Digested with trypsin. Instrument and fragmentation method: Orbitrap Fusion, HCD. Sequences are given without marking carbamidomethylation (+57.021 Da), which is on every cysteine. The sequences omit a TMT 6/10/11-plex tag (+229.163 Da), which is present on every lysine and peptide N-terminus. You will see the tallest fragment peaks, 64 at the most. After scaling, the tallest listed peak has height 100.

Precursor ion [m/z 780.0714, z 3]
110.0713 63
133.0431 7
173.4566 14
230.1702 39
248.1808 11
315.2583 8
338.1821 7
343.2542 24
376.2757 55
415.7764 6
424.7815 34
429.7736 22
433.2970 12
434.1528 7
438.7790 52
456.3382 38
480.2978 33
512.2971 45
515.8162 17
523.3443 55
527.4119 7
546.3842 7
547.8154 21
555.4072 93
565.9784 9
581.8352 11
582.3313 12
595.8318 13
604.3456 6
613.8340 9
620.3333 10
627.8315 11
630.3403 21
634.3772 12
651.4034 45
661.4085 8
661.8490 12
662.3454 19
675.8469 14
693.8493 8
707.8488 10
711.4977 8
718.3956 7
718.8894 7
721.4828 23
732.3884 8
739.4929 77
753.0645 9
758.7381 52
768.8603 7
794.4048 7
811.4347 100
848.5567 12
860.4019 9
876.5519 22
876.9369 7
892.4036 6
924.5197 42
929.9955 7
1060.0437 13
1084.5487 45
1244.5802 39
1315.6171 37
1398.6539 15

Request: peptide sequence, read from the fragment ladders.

The precursor ion at m/z 780.0714 carries charge 3+, so its neutral mass is 2337.192 Da.

From a start of water plus a proton (19.018), the y ions read from the C-terminal end:
y1 376.2757: +357.2579 = K(+229.16)
y2 523.3443: +147.0686 = F
y3 651.4034: +128.0591 = Q
y4 811.4347: +160.0313 = C(+57.02)
y5 924.5197: +113.0850 = L/I
y6 1084.5487: +160.0290 = C(+57.02)
y7 1244.5802: +160.0315 = C(+57.02)
y8 1315.6171: +71.0369 = A
Step from the last y ion to MH+: 1022.58 = an unassigned stretch

b ladder (N-terminus first), start = proton (1.007):
b1 343.2542: +342.2469 = L/I with the terminal +229.16
b2 456.3382: +113.0840 = L/I
b3 555.4072: +99.0690 = V
b5 739.4929: +184.0857 = a gap consistent with P + S
b6 876.5519: +137.0590 = H

Joining the ladders at b 876.5519 and y 1315.6171: 147.04 = M(+15.99)

These singly charged ions give only part of the sequence: LLV[184.0857 Da]HM[Oxidation]ACCLCQFK. Any L could be I.

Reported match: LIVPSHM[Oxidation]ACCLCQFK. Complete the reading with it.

184.0857: PS, 184.085 by calculation
Calculated mass 2337.187 Da; observed 2337.192 Da.

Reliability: firm
Matched peaks: imm(H) (110.07); imm(C(cam)) (133.04); tag ion (230.17); a1 (315.26); b1 (343.25); y1 (376.28); b6-H2O++ (429.77); internal CCL (434.15); b6++ (438.78); b2 (456.34); b7++ (512.30); y2 (523.34); a3 (527.41); b8++ (547.82); b3 (555.41); b9++ (627.83); y3-NH3 (634.38); y3 (651.40); b10++ (707.85); a5 (711.50); b5-H2O (721.48); b5 (739.49); p-CH4SO+++ (758.74); y4-NH3 (794.40); y4 (811.43); a6 (848.56); y12-CH4SO++ (860.40); b6 (876.55); y12++ (892.40); y5 (924.52); y6 (1084.55); y7 (1244.58); y8 (1315.62); y9-CH4SO (1398.65)